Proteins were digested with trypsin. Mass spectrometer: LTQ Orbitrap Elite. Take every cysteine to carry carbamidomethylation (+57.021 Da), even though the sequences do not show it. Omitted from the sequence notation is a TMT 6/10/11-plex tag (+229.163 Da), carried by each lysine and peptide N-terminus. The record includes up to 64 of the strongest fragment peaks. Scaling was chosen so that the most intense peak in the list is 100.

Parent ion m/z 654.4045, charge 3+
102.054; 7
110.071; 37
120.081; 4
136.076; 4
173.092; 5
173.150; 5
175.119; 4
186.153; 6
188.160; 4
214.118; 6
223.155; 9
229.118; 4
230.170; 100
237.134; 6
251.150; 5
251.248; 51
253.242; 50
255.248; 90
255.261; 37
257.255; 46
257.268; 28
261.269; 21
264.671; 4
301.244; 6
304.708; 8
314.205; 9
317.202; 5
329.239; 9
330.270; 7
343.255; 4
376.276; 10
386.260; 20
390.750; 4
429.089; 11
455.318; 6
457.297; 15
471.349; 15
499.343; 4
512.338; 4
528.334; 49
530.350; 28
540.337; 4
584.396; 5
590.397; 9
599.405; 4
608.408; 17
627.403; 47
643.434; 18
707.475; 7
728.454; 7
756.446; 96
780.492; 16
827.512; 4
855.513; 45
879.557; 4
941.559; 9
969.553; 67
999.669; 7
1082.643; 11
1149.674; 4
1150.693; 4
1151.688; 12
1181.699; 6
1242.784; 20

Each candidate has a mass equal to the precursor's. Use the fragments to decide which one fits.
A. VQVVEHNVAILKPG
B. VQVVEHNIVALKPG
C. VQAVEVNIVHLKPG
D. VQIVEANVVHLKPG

Selected: C, VQAVEVNIVHLKPG.

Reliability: confident, 99%
Annotated peaks: 173.092 [y2] | 530.350 [y3] | 643.434 [y4] | 780.492 [y5] | 390.750 [y5++] | 879.557 [y6] | 329.239 [b1] | 457.297 [b2] | 528.334 [b3] | 627.403 [b4] | 756.446 [b5] | 855.513 [b6] | 969.553 [b7] | 1082.643 [b8] | 1181.699 [b9] | 512.338 [y3-H2O] | 301.244 [a1] | 599.405 [a4] | 728.454 [a5] | 941.559 [a7] | 608.408 [int HLK] | 707.475 [int VHLK] | 102.054 [imm. E] | 110.071 [imm. H] | 230.170 [cleaved tag]